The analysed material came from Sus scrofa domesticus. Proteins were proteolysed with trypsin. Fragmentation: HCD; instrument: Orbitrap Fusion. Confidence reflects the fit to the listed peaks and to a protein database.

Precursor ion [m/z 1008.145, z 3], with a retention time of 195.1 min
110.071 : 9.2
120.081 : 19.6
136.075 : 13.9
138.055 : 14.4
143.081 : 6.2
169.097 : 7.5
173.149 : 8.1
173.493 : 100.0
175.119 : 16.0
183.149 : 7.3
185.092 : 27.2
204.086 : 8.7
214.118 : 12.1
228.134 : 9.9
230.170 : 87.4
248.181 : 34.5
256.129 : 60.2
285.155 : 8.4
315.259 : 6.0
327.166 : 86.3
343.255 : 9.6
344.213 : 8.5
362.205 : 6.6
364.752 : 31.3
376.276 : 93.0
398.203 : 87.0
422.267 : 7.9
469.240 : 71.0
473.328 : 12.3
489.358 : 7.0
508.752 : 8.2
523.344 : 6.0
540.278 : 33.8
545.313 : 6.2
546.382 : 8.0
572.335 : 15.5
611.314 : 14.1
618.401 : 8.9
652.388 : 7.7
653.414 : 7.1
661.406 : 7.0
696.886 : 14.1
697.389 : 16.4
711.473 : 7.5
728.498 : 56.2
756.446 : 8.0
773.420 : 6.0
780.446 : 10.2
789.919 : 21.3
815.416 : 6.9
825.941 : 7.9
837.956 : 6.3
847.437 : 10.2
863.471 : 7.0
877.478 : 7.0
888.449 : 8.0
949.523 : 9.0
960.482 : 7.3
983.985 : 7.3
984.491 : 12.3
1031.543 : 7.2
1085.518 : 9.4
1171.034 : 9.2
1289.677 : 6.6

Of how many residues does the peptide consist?
Residues: 28.

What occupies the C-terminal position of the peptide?
K (lysine).

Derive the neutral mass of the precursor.
A neutral mass of 3021.413 Da follows from (m/z − 1.00728) × 3.

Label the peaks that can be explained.
376.276 y1
728.498 y4
364.752 y4^2
422.267 y5^2
696.886 y10^2
789.919 y12^2
847.437 y13^2
983.985 y15^2
1171.034 y19^2
185.092 b2
256.129 b3
327.166 b4
398.203 b5
469.240 b6
540.278 b7
611.314 b8
711.473 y4-NH3
228.134 a3
143.081 internal-AA
214.118 internal-AAA
285.155 internal-AAAA
120.081 imm(F)
230.170 cleaved tag
697.389 y10^2 iso1
984.491 y15^2 iso1

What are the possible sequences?
(+42.01)-AAAAAAAAAGDSDSWDADTFSVDDPVRK(+229.16)
Certainty: 0.99